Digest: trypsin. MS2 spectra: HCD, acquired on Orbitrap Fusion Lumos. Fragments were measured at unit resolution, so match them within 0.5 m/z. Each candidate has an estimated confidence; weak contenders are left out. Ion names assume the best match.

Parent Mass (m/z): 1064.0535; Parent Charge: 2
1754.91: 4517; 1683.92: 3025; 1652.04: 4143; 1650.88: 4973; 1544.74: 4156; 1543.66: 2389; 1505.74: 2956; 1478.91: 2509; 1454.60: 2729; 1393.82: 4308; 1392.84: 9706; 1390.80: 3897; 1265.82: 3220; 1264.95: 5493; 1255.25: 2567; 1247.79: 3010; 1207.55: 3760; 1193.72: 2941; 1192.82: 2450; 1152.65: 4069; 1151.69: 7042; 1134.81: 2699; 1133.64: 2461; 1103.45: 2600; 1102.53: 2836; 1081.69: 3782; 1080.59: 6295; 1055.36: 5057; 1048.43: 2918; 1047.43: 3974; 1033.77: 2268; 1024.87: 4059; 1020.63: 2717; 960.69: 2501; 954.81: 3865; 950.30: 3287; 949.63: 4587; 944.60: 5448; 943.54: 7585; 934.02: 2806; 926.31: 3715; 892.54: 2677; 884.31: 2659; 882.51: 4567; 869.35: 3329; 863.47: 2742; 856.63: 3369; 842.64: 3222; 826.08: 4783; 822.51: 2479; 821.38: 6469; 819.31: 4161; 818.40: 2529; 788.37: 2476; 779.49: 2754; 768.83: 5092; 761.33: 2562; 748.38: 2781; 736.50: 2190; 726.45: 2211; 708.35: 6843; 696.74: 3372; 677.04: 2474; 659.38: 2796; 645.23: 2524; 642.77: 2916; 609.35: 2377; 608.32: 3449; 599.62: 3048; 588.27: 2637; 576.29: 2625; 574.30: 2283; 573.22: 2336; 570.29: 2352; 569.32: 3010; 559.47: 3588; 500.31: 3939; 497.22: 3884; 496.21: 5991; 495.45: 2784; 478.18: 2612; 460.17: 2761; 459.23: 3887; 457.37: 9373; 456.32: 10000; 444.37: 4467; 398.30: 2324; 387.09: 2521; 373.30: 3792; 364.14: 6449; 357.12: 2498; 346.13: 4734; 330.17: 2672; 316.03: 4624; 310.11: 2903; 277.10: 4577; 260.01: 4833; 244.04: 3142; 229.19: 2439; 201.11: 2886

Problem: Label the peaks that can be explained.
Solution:
y14: 1392.84
y9: 943.54
y11: 1151.69
b3: 364.14
y10: 1080.59
y9 isotope: 944.60
p-H2O++: 1055.36
y16: 1650.88
y16++: 826.08
b3-H2O: 346.13
b2: 277.10
y17++: 882.51
b17: 1754.91
y4: 444.37
y14 isotope: 1393.82
y16 isotope: 1652.04
y11 isotope: 1152.65
b10: 1047.43
b4-H2O: 459.23
y3: 373.30
y10 isotope: 1081.69
y5: 559.47
b16: 1683.92
b10 isotope: 1048.43
y13-H2O++: 659.38
b8: 863.47
b5-H2O: 588.27
y11++: 576.29
y15++: 761.33
y11-H2O: 1133.64

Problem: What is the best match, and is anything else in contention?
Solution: FESIEEGALAHGIDVDALIK
Est. probability: 99%

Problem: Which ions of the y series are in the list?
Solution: y3, y4, y5, y9, y10, y11, y14, y15, y16 and y17.

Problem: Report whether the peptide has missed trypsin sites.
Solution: Zero missed sites.